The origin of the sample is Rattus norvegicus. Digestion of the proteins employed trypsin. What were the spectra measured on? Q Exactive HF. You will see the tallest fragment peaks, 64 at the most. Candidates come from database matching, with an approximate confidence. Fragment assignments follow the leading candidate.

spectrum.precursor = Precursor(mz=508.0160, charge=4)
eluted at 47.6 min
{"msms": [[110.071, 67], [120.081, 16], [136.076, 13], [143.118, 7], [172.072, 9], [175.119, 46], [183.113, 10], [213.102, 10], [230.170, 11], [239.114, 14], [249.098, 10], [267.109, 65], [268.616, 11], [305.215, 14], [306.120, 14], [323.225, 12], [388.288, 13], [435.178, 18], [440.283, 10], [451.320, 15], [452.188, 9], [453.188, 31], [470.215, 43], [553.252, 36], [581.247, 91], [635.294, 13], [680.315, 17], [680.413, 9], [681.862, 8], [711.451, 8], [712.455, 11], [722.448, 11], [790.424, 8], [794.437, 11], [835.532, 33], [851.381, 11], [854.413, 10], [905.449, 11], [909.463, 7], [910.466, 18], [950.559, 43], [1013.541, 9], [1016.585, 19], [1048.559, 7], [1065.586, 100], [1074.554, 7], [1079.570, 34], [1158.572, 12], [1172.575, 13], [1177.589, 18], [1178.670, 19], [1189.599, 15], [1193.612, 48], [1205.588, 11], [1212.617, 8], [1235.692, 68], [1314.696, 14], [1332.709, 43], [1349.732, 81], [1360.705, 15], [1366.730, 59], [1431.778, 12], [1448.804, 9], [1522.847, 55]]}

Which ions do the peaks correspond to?
y(1) +R at 175.119, y(3) +K(tmtpro)D at 722.448, y(4) +I at 835.532, y(5) +D at 950.559, y(6) +D at 1065.586, y(7) +L at 1178.670, y(8) +G at 1235.692, y(9) +N at 1349.732, y(10) +V at 1448.804, b(2) +HE at 267.109, b(3) +W at 453.188, b(4) +Q at 581.247, b(5) +V at 680.315, b(7) +NG at 851.381, y(6)-NH3 at 1048.559, y(9)-NH3 at 1332.709, y(10)-NH3 at 1431.778, b(2)-H2O at 249.098, b(3)-H2O at 435.178, a(2) at 239.114, a(4) at 553.252, NG internal at 172.072, Imm-H at 110.071, cleaved tag at 305.215

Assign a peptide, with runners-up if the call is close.
HEWQVNGLDDIK(tmtpro)DR - 0.99

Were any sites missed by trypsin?
Missed cleavages: 1; C-terminal to K12.

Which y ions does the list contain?
y1, y3, y4, y5, y6, y7, y8, y9 and y10.